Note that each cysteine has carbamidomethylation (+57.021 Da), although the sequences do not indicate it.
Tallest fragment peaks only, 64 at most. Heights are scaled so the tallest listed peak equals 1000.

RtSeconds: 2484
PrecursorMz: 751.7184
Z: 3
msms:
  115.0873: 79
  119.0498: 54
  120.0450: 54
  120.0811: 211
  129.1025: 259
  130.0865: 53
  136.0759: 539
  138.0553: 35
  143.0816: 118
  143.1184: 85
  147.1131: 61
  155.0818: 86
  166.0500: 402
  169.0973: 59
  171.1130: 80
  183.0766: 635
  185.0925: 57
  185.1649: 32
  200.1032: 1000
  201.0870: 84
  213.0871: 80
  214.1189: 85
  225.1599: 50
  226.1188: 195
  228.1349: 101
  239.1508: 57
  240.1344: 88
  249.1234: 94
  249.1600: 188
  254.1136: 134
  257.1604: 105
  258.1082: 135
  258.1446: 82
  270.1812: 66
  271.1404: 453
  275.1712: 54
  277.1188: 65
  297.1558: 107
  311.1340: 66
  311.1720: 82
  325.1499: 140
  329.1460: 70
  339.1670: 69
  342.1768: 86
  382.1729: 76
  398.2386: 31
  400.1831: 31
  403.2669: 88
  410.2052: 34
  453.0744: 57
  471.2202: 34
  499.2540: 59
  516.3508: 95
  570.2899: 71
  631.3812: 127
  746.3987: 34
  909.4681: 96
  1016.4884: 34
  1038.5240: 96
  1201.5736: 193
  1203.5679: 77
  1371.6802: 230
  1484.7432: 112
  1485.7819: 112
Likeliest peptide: AQAAAEGAVLGLYEYDDLKQK
Estimated probability: 99%
Modified residues: none | Chemical formula: C100H157N25O34 | Theoretical neutral mass: 2252.1325 Da | Bond coverage: 12 of 20 | From protein: Cytosol aminopeptidase (LAP3, P28838) | Protein positions: 148-168 | Taxon: Homo sapiens | Neutral mass: 2252.133 Da
Fragment annotation: 115.0873 AA-CO internal, 129.1025 y1-H2O, 130.0865 y1-NH3, 136.0759 Imm-Y, 143.0816 AA internal, 143.1184 AV-CO internal, 147.1131 y1, 171.1130 AV internal, 183.0766 b2-NH3, 200.1032 b2, 201.0870 AE internal, 214.1189 AAA internal, 228.1349 GAV internal, 254.1136 b3-NH3, 257.1604 y2-H2O, 258.1082 AEG internal, 258.1446 y2-NH3, 270.1812 VLG internal, 271.1404 b3, 275.1712 y2, 325.1499 b4-NH3, 329.1460 AAEG internal, 342.1768 b4, 403.2669 y3, 516.3508 y4, 631.3812 y5, 746.3987 y6, 909.4681 y7, 1201.5736 y9, 1371.6802 y11

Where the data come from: The sample under study is from Homo sapiens. The data were collected using HCD fragmentation.